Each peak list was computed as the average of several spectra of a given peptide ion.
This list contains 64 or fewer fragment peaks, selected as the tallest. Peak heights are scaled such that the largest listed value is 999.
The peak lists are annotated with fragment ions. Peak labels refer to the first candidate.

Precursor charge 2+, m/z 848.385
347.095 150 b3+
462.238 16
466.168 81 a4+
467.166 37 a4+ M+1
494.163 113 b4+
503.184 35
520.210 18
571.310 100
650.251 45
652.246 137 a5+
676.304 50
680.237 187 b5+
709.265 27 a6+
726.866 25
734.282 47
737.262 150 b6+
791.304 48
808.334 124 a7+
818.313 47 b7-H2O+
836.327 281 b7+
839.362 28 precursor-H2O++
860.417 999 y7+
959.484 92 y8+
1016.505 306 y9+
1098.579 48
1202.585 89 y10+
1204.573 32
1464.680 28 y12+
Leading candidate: AC[Carbamidomethyl]DFWGVPC[Carbamidomethyl]TDVLR (prob. 90%)
Mods: carbamidomethylation on C2 and carbamidomethylation on C9; Chemical formula: C74H110N20O22S2; Monoisotopic mass: 1694.7545 Da; Protein: Pyruvate, phosphate dikinase regulatory protein, chloroplastic (PDRP1, Q195N6); Location: 217-230; Taxon: Zea mays

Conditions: Material from Zea mays was analysed. The fragmentation method was CID.